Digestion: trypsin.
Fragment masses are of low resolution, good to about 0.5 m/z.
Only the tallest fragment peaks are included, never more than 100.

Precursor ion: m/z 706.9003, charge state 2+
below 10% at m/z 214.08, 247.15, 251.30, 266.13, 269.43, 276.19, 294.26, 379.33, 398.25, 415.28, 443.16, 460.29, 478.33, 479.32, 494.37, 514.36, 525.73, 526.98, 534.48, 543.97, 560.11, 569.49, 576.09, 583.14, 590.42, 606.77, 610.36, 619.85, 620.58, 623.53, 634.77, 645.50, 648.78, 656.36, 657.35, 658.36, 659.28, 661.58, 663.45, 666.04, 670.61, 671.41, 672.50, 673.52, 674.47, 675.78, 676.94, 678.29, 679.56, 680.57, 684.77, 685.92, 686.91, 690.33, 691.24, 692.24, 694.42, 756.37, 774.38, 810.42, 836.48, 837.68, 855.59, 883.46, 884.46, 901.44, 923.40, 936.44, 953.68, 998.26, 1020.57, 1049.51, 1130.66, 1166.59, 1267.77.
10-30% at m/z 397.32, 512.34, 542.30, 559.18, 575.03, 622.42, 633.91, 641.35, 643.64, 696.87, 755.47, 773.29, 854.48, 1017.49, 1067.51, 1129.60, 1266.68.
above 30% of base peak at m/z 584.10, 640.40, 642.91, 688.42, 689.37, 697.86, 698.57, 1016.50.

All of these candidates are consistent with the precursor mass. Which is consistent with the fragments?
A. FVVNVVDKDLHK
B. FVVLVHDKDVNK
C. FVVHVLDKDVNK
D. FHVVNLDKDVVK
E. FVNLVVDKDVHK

FVVNVVDKDLHK, listed as A. Looking at matched b and y ions, we get 20 for A, 10 for B, 9 for C, 6 for D and 8 for E.

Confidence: confident
Peaks accounted for:
m/z 697.86: parent-H2O++
m/z 1016.50: b9
m/z 640.40: y5
m/z 584.10: y10++
m/z 854.48: y7
m/z 773.29: b7
m/z 1129.60: b10
m/z 1017.49: b9 isotope
m/z 512.34: y4
m/z 397.32: y3
m/z 575.03: y10-H2O++
m/z 542.30: b5-NH3
m/z 1067.51: y9
m/z 622.42: y5-H2O
m/z 755.47: y6
m/z 1266.68: b11
m/z 559.18: b5
m/z 247.15: b2
m/z 534.48: y9++
m/z 1166.59: y10
m/z 379.33: y3-H2O
m/z 658.36: b6
m/z 836.48: y7-H2O
m/z 460.29: b4
m/z 883.46: b8-H2O
m/z 1130.66: b10 isotope
m/z 901.44: b8
m/z 1267.77: b11 isotope
m/z 774.38: b7 isotope
m/z 855.59: y7 isotope
m/z 560.11: b5 isotope
m/z 398.25: y3 isotope
m/z 266.13: y2-H2O
m/z 443.16: b4-NH3
m/z 1049.51: y9-H2O
m/z 953.68: y8
m/z 659.28: b6 isotope